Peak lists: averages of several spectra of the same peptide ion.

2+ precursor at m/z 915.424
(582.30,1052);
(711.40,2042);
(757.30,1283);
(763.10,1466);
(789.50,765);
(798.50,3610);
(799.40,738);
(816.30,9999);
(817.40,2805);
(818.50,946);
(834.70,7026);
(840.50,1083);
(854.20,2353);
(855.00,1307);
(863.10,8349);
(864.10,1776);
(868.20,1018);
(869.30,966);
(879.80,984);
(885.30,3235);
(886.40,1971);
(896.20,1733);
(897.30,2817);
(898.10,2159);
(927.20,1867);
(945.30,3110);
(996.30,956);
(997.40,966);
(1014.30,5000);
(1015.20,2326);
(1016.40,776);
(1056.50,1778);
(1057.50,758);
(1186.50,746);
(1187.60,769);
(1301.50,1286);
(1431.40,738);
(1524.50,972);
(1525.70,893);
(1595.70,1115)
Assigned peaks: b7 at 757.30; b15-18^2 at 789.50; b15^2 at 798.50; y8 at 816.30; y8 iso1 at 817.40; b16^2 at 863.10; b8-17 at 868.20; y16^2 at 879.80; b8 at 885.30; b8 iso1 at 886.40; y9 at 945.30; b9-18 at 996.30; b9-17 at 997.40; b9 at 1014.30; b9 iso1 at 1015.20; y11 at 1186.50; y12 at 1301.50; b14 at 1524.50; b14 iso1 at 1525.70; b15 at 1595.70
Matches: {"AQAEEDLQEPKGDLAES": "near certain, 99%"}
PTMs: none; Elemental formula: C75H120N20O33; Calculated monoisotopic mass: 1828.8327 Da; Matched intensity: 60%; From protein: A-kinase anchor protein 12 (Akap12, Q5QD51); Location: 1671-1687; Taxon: Rattus norvegicus; Order not fixed by the main ion series: Q2-E5, P10-L14

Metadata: Species of origin: Rattus norvegicus. The fragmentation method was CID. MS2 resolution: low (0.5 m/z tolerance).